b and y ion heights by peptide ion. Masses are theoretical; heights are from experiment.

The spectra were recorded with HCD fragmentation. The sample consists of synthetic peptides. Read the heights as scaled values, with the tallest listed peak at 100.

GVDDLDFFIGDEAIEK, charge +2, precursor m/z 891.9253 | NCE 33
147.113 100 y1
157.097 45 b2
272.124 43 b3
276.155 39 y2
387.151 43 b4
389.239 24 y3
589.319 25 y5
761.368 92 y7
874.452 34 y8
1021.520 68 y9
1168.589 29 y10
1283.615 31 y11

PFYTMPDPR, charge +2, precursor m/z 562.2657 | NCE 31
175.119 15 y1
245.128 28 b2
272.172 100 y2
408.192 7 b3
440.205 1 y7²⁺
484.251 3 y4
509.239 9 b4
615.292 3 y5
640.280 2 b5
716.340 6 y6
852.360 1 b7
1026.471 3 y8

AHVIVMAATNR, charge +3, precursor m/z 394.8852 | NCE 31
175.119 100 y1
209.103 18 b2
231.127 3 y4²⁺
289.162 26 y2
308.172 40 b3
361.705 6 b7²⁺
390.210 54 y3
421.256 66 b4
461.247 58 y4
487.776 2 y9²⁺
520.324 42 b5
532.284 83 y5
556.306 17 y10²⁺
651.365 6 b6
663.324 24 y6
722.402 14 b7
793.439 8 b8

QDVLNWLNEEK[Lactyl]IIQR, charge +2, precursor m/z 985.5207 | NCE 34
175.119 54 y1
244.093 84 b2
303.178 26 y2
343.161 68 b3
416.262 33 y3
456.245 9 b4
529.346 22 y4
729.462 20 y5
858.504 25 y6
898.465 8 b14²⁺
987.547 23 y7
1101.590 97 y8
1112.537 7 b9
1214.674 100 y9
1400.753 53 y10
1514.796 54 y11
1627.880 23 y12

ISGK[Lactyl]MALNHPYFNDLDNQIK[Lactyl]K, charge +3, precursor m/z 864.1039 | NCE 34
147.113 20 y1
201.123 50 b2
258.145 32 b3
347.229 100 y2
458.261 14 b4
460.313 20 y3
588.372 6 y4
660.339 6 b6
702.414 38 y5
817.441 20 y6
930.525 16 y7
1001.505 17 y16²⁺
1024.524 19 b9
1045.552 9 y8
1067.025 23 y17²⁺
1159.595 41 y9
1195.594 16 y19²⁺
1239.110 14 y20²⁺
1306.664 19 y10
1469.727 14 y11
1566.780 58 y12

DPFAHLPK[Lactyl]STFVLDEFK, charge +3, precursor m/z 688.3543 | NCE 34
147.113 22 y1
213.087 17 b2
294.181 48 y2
360.155 12 b3
423.224 17 y3
431.193 6 b4
489.756 17 b8²⁺
533.272 3 b9²⁺
538.251 42 y4
568.251 37 b5
651.335 82 y5
681.336 100 b6
691.864 8 y11²⁺
748.406 3 y12²⁺
750.403 69 y6
778.388 9 b7
897.472 57 y7
925.988 3 y15²⁺
974.514 2 y16²⁺
978.504 16 b8
998.519 19 y8
1065.536 4 b9
1085.551 38 y9
1166.584 7 b10
1285.667 6 y10
1313.652 3 b11
1382.720 25 y11
1495.804 5 y12